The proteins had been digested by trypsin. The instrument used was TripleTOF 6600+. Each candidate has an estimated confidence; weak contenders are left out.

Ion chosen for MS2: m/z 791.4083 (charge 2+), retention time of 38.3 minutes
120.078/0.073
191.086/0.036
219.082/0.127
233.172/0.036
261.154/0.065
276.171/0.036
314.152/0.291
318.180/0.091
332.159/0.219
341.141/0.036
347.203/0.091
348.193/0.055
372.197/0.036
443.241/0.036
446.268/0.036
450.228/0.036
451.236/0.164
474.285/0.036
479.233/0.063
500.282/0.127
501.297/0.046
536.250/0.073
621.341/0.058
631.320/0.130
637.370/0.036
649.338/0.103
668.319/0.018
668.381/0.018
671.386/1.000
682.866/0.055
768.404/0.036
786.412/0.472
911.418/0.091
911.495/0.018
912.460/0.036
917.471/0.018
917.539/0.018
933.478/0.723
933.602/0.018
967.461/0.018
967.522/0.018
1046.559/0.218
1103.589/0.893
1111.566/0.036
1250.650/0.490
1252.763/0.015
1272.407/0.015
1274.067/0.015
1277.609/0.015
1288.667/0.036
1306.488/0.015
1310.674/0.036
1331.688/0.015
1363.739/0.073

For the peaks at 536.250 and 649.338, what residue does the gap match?
The gap amounts to 113.088; the matching residue is leucine or isoleucine (L/I) at residue mass 113.084.

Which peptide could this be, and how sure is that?
MSLFGLFDPQVATR
Chance of being right: 99%
Other candidates: none in contention

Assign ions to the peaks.
imm(F) 120.078
a2 191.086
b2 219.082
y2 276.171
b3-H2O 314.152
internal LFG 318.180
b3 332.159
y3 347.203
internal SLF 348.193
y4 446.268
a4 451.236
b4 479.233
b5 536.250
a6 621.341
b6-H2O 631.320
b6 649.338
y6 671.386
y7-H2O 768.404
y7 786.412
b8 911.418
y8 933.478
y9 1046.559
y10 1103.589
y11 1250.650
y12 1363.739

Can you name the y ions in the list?
y2, y3, y4, y6, y7, y8, y9, y10, y11 and y12.

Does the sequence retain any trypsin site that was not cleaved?
No.